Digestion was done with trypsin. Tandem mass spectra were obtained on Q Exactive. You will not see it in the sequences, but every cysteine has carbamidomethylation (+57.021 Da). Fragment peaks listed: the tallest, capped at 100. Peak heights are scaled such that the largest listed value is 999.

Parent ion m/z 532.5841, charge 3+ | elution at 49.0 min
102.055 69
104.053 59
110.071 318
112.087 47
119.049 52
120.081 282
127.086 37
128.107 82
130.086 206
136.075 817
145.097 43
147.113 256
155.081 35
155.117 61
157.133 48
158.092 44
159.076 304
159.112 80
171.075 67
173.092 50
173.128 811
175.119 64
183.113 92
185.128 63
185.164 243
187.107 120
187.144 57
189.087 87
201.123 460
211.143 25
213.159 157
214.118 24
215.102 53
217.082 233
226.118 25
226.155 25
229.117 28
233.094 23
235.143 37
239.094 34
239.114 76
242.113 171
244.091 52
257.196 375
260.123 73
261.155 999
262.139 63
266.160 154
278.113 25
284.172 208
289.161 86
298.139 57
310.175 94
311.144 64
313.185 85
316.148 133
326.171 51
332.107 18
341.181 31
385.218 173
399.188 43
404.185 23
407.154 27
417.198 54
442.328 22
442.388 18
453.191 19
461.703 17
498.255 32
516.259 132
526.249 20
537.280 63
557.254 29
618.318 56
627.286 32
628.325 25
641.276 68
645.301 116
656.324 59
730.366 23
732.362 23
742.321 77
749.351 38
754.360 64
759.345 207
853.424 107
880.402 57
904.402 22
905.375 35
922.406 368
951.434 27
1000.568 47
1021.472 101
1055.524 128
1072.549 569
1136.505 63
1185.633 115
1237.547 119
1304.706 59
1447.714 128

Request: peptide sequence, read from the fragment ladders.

For the precursor at m/z 532.5841 in charge state 3+, the neutral mass is 1594.730 Da.

Take water plus a proton (19.018) as the start and read the y series from the C-terminus:
y1 147.113: +128.095 = K
y2 284.172: +137.059 = H
y3 385.218: +101.046 = T
y4 516.259: +131.041 = M
y5 645.301: +129.042 = E
y6 759.345: +114.044 = N
y7 922.406: +163.061 = Y
y8 1021.472: +99.066 = V
y9 1136.505: +115.033 = D
y10 1237.547: +101.042 = T
Last y ion to MH+: 358.19 = a stretch of undetermined residues

b series, read from the N-terminus, starting from a proton (1.007):
b2 159.076: +158.069 = a gap, perhaps A + S, or G + T
b3 260.123: +101.047 = T
b? 951.434: +691.311 = a stretch of undetermined residues

The complement of y 1237.547 lies 99.08 from b 260.123: V

That gives <158.069>TVTDVYNEMTHK; these steps do not settle the rest.

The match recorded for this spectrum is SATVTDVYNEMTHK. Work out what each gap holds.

The gap of 158.069 is SA, calculated 158.069.
Calculated mass 1594.730 Da; observed 1594.730 Da.

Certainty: 99%
Ion assignments: 147.113 y1 +K; 284.172 y2 +H; 385.218 y3 +T; 516.259 y4 +M; 645.301 y5 +E; 759.345 y6 +N; 922.406 y7 +Y; 461.703 y7^2; 1021.472 y8 +V; 1136.505 y9 +D; 1237.547 y10 +T; 159.076 b2 +SA; 260.123 b3 +T; 951.434 b9; 130.086 y1-NH3; 266.160 y2-H2O; 627.286 y5-H2O; 742.321 y6-NH3; 904.402 y7-H2O; 905.375 y7-NH3; 453.191 y7-NH3^2; 242.113 b3-H2O; 341.181 b4-H2O; 557.254 b6-H2O; 656.324 b7-H2O; 298.139 internal VTD-H2O; 316.148 internal VTD; 407.154 internal YNE; 417.198 internal TVTD; 102.055 immonium E; 104.053 immonium M; 110.071 immonium H; 136.075 immonium Y